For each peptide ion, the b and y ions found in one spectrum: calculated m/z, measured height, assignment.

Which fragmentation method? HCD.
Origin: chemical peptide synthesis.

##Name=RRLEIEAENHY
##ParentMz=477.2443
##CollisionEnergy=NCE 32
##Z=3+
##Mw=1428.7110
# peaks
• 556.296  100% b9(2+)
• 499.275  38% b8(2+)
• 399.235  9% b6(2+)
• 319.140  8% y2
• 434.754  7% b7(2+)
• 278.172  6% b4(2+)
• 624.826  6% b10(2+)
• 182.081  5% y1
• 157.108  3% b2(2+)
• 633.263  3% y5
• 997.543  3% b8
• 433.183  2% y3
• 762.305  2% y6

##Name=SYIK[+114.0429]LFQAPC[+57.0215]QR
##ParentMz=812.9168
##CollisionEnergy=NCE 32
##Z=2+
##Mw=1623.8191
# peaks
• 906.425  100% y7
• 1019.509  87% y8
• 560.261  70% y4
• 631.298  57% y5
• 759.357  44% y6
• 251.103  33% b2
• 1261.647  27% y9
• 606.325  10% b4
• 175.119  8% y1
• 364.187  7% b3
• 719.409  6% b5
• 1374.731  5% y10
• 687.869  4% y10(2+)
• 303.178  3% y2
• 463.208  3% y3
• 866.477  3% b6
• 1065.573  3% b8
• 994.536  2% b7

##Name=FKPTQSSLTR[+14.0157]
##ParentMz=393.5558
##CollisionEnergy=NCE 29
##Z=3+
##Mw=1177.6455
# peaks
• 577.330  100% y5
• 490.298  77% y4
• 290.182  71% y2
• 403.266  71% y3
• 189.135  32% y1
• 276.171  20% b2
• 705.389  11% y6
• 806.437  11% y7
• 516.296  10% y9(2+)
• 452.248  7% y8(2+)
• 903.489  5% y8
• 202.137  3% y3(2+)
• 345.184  2% b6(2+)
• 245.653  1% y4(2+)
• 301.668  1% b5(2+)

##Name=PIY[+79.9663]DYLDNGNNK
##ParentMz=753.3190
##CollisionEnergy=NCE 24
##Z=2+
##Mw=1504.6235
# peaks
• 1295.494  100% y10
• 960.375  72% b7
• 661.290  54% y6
• 845.348  54% b6
• 546.263  49% y5
• 732.264  44% b5
• 937.437  42% y8
• 569.201  39% b4
• 147.113  35% y1
• 774.374  22% y7
• 211.144  20% b2
• 454.174  18% b3
• 1052.464  17% y9
• 704.793  14% y11(2+)
• 1245.482  14% b10
• 432.220  12% y4
• 261.156  11% y2

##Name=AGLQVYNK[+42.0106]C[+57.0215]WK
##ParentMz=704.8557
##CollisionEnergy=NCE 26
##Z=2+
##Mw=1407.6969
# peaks
• 940.435  100% y6
• 1039.503  65% y7
• 777.371  30% y5
• 242.150  29% b3
• 370.208  24% b4
• 1167.562  17% y8
• 469.277  15% b5
• 493.223  13% y3
• 584.284  12% y8(2+)
• 663.328  12% y4
• 333.192  7% y2
• 147.113  6% y1
• 640.826  6% y9(2+)
• 632.340  5% b6
• 470.721  4% y6(2+)
• 916.489  2% b8
• 1076.519  2% b9
• 669.337  1% y10(2+)
• 746.383  1% b7
• 1262.599  1% b10

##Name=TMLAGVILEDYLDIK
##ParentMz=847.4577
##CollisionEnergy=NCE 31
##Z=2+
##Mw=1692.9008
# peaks
• 233.095  100% b2
• 1121.609  58% y9
• 1008.525  46% y8
• 346.180  44% b3
• 1277.699  36% y11
• 895.441  27% y7
• 1348.736  26% y12
• 651.371  23% y5
• 375.224  20% y3
• 260.197  19% y2
• 573.307  17% b6
• 766.398  17% y6
• 488.308  14% y4
• 1220.677  11% y10
• 474.238  10% b5
• 147.113  9% y1
• 417.217  9% b4
• 1461.820  8% y13
• 686.391  5% b7

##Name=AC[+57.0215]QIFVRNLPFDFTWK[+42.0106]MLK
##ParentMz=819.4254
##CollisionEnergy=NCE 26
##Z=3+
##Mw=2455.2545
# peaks
• 992.529  100% y15(2+)
• 1113.101  94% y17(2+)
• 1354.686  69% y10
• 1049.071  57% y16(2+)
• 1102.583  52% b9
• 677.847  41% y10(2+)
• 232.075  35% b2
• 918.995  34% y14(2+)
• 869.461  27% y13(2+)
• 1110.565  27% y8
• 495.253  25% b8(2+)
• 360.134  23% b3
• 989.499  19% b8
• 747.422  18% y5
• 848.470  18% y6
• 995.538  17% y7
• 1257.634  17% y9
• 551.795  16% b9(2+)
• 791.410  9% y12(2+)
• 147.113  8% y1
• 391.237  7% y3
• 473.218  6% b4
• 875.456  6% b7

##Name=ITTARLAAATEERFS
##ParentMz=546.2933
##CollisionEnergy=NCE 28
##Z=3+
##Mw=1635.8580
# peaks
• 711.870  100% y13(2+)
• 762.394  72% y14(2+)
• 215.139  16% b2
• 768.352  15% y6
• 667.305  14% y5
• 538.262  13% y4
• 661.347  7% y12(2+)
• 798.483  7% b8
• 869.520  7% b9
• 839.389  6% y7
• 384.680  5% y6(2+)
• 727.446  4% b7
• 910.427  4% y8
• 106.050  2% y1
• 364.227  2% b7(2+)
• 399.745  2% b8(2+)
• 409.219  2% y3
• 435.264  1% b9(2+)
• 625.828  1% y11(2+)
• 656.409  1% b6
• 692.881  1% b13(2+)
• 766.415  1% b14(2+)

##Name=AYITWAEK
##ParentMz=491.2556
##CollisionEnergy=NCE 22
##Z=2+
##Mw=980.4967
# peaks
• 747.404  100% y6
• 235.108  53% b2
• 634.320  52% y5
• 635.319  14% b5
• 533.272  10% y4
• 374.205  9% y6(2+)
• 348.192  8% b3
• 455.737  7% y7(2+)
• 910.467  5% y7
• 347.193  3% y3
• 449.239  3% b4
• 147.113  2% y1
• 276.155  2% y2

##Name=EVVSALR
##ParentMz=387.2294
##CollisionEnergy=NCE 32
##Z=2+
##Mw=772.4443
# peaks
• 446.272  100% y4
• 545.341  71% y5
• 175.119  21% y1
• 359.240  16% y3
• 229.118  8% b2
• 288.203  5% y2
• 644.409  3% y6
• 273.174  2% y5(2+)

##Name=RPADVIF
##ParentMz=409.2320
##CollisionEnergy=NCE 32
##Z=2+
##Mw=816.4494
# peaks
• 440.225  100% b4
• 539.294  86% b5
• 166.086  45% y1
• 652.378  25% b6
• 279.170  2% y2

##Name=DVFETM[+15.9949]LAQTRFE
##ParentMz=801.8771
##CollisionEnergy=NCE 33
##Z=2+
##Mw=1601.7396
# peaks
• 751.373  100% y6
• 215.103  69% b2
• 680.336  69% y5
• 864.457  64% y7
• 552.278  58% y4
• 1112.541  37% y9
• 362.171  36% b3
• 451.230  32% y3
• 1011.493  25% y8
• 1241.583  18% y10
• 295.129  16% y2
• 491.214  13% b4
• 592.261  9% b5
• 1388.651  7% y11
• 739.297  6% b6
• 148.060  5% y1
• 556.774  5% y9(2+)
• 1308.625  3% b11
• 376.190  2% y6(2+)
• 506.250  2% y8(2+)
• 852.381  2% b7
• 923.418  2% b8
• 621.295  1% y10(2+)
• 694.829  1% y11(2+)